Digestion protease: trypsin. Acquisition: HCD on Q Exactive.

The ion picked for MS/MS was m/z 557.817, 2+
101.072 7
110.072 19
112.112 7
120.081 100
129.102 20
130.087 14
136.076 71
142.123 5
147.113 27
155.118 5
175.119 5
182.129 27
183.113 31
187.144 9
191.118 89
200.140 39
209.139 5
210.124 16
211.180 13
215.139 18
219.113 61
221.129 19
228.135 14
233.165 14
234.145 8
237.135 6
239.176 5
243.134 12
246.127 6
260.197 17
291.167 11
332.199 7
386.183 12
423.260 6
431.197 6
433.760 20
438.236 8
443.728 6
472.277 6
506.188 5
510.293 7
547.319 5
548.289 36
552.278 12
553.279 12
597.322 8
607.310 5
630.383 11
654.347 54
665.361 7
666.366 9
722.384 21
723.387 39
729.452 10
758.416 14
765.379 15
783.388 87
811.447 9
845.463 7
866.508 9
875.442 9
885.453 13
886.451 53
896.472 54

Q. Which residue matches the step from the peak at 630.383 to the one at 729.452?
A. The distance between the peaks is 99.069, which fits the residue mass of valine (V), 99.068.

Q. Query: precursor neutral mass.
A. 1113.619 Da. Working: subtract the proton mass 1.00728 from the m/z, then multiply by 2.

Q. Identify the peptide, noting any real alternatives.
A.
* TFHVLQELK, high

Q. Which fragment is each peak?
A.
immonium Q	101.072
immonium H	110.072
immonium F	120.081
y1-H2O	129.102
y1-NH3	130.087
y1	147.113
a2	221.129
y2	260.197
b3	386.183
y7 2+	433.760
y5	630.383
y6	729.452
y7	866.508
Probable second peptide in the scan: QVYGLNFGSK [z=2] - b2 228.135, y2 234.145, y3 291.167, y4 438.236, y5 552.278, y6 665.361, y7 722.384, y8 885.453